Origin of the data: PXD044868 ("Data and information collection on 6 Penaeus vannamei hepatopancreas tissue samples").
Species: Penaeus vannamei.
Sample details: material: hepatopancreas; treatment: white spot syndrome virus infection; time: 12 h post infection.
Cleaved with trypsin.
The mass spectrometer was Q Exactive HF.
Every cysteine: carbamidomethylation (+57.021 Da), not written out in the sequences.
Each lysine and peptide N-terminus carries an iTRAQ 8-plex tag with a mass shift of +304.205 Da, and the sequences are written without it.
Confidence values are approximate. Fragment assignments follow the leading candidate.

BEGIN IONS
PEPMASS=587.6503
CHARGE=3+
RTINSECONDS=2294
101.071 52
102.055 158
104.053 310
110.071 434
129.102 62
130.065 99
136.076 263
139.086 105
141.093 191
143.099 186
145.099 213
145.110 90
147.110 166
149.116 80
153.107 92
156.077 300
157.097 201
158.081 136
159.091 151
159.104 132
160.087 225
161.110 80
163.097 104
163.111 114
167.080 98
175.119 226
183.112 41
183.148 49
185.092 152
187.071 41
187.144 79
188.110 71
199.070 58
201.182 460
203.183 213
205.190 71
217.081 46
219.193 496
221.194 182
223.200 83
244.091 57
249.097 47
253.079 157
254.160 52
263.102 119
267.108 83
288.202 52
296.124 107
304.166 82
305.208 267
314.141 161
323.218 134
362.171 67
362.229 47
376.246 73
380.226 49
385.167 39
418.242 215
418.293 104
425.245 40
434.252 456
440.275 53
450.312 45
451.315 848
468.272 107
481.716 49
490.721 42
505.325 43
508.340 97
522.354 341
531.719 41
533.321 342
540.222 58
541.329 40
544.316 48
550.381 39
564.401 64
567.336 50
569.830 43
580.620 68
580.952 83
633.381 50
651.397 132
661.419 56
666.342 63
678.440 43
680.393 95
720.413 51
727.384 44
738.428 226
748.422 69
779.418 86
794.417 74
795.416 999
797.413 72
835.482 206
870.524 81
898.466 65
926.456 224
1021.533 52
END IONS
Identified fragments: 102.055 imm(E), 104.053 imm(M), 362.171 int VFD, 418.242 y5++, 434.252 b1, 451.315 y1, 505.325 a2, 522.354 y2, 533.321 b2, 633.381 y3-H2O, 651.397 y3, 680.393 b3, 720.413 y4-H2O, 738.428 y4, 795.416 b4, 835.482 y5, 898.466 a5, 926.456 b5
Assignment: Q(deam)VFDMPSEAK - 0.99
Mods: deamidation on Q1 | Precursor error: +0.8 ppm | Intensity explained: 35%